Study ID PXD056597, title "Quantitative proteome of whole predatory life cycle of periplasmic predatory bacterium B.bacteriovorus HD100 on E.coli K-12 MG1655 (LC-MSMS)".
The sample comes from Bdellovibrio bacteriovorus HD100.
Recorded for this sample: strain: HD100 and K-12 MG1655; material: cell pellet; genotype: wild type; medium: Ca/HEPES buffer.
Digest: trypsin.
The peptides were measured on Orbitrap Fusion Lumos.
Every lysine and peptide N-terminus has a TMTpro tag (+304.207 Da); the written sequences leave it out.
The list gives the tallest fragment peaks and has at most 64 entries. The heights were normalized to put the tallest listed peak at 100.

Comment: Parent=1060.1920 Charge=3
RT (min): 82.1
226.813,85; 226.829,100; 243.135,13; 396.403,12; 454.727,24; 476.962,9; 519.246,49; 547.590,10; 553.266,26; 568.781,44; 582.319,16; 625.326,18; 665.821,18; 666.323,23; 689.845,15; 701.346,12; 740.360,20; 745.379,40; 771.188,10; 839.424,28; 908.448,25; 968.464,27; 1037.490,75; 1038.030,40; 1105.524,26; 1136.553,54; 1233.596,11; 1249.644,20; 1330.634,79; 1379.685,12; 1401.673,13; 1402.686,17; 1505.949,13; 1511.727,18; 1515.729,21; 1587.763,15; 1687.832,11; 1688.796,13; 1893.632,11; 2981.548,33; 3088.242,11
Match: YNYYEVLELTANAPQHEVTTAYER
Certainty: 0.99
PTMs: only the fixed ones
Elemental formula: C137[13C]7H213N33[15N]2O46
Precursor error: -1.2 ppm
Explained intensity: 51%
Backbone bonds with an ion: 14 of 23
Protein: J domain-containing protein (Bd3790, Q6MGX9)
Organism: Bdellovibrio bacteriovorus
Annotation: {"y_11": 1330.63, "b_5": 1037.49, "b_6": 1136.55, "b_3": 745.38, "y_7": 839.42, "y_8": 968.46, "y_9++": 553.27, "y_9": 1105.52, "b_4": 908.45, "y_11++ isotope": 666.32, "y_13": 1515.73, "y_6": 740.36, "b_7": 1249.64, "y_11++": 665.82, "y_12 isotope": 1402.69, "b_2": 582.32, "y_12": 1401.67, "internal-LE": 243.14, "y_12++": 701.35, "y_10": 1233.60}